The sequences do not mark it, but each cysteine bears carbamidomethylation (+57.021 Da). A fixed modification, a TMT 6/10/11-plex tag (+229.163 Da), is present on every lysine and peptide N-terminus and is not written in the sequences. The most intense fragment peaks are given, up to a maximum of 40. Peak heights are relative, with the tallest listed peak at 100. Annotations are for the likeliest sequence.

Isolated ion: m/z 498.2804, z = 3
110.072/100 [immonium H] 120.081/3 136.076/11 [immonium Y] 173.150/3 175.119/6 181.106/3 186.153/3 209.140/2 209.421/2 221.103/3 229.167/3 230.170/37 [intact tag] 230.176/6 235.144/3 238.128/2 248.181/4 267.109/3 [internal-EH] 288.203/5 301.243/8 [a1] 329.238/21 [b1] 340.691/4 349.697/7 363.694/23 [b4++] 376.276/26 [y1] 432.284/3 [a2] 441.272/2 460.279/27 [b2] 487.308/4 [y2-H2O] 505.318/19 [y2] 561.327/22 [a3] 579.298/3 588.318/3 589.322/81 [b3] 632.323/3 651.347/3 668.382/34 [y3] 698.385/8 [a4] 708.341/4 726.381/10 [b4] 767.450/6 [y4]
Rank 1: VMEHVYEK
Confidence in the match: 99%
Mods: only the fixed ones; Formula: C62[13C]8H111N13[15N]2O18S; Error: +2.2 ppm; Intensity explained: 85%; Bond coverage: 7 of 7; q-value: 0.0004; Measured neutral mass: 1491.819 Da; Order not shown by the fragments: none

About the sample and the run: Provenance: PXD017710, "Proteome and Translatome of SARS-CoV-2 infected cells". The biological source of the sample is Homo sapiens. Experimental condition: run type: fraction series; material: cells; fraction: 4. Digestion enzyme: trypsin. Peptides were fragmented with HCD and the spectra were recorded on Q Exactive HF.